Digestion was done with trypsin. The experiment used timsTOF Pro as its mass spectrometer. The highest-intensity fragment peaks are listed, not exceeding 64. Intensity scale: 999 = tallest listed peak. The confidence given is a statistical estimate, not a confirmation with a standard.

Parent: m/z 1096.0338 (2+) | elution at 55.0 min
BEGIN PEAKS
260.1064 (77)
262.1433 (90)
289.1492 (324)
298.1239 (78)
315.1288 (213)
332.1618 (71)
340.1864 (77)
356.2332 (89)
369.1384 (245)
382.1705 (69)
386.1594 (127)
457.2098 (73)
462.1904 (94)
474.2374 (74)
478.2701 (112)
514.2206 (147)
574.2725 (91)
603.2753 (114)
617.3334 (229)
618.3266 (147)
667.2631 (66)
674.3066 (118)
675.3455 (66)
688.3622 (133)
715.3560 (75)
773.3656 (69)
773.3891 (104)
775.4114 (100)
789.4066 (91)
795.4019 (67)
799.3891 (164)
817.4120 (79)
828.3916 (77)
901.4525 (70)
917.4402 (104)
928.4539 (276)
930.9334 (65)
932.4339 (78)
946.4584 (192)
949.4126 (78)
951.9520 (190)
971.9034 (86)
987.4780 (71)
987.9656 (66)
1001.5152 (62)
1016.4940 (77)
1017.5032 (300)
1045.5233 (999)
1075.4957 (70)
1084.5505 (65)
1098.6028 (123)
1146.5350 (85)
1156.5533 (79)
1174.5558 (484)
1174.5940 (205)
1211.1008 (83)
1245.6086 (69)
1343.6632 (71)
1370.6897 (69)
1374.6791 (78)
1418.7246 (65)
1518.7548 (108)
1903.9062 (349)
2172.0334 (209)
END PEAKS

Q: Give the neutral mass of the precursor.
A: The neutral mass is 2190.053 Da, from (m/z − 1.00728) × 2.

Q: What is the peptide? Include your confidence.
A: LLFDGAAEEVEPFVADQAAQA
Estimated confidence: secure

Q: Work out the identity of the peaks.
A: 289.1492 y3, 315.1288 int(ADQ), 356.2332 b3-H2O, 603.2753 y6, 617.3334 b6, 674.3066 y7, 688.3622 b7, 773.3891 y8, 799.3891 b8-H2O, 817.4120 b8, 928.4539 b9-H2O, 946.4584 b9, 1017.5032 y10, 1045.5233 b10, 1146.5350 y11, 1156.5533 b11-H2O, 1174.5558 b11, 1245.6086 y12, 1374.6791 y13

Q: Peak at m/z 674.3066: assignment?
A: At m/z 674.3066 the ion is y7, which denotes the last 7 residues (ADQAAQA), charge 1+.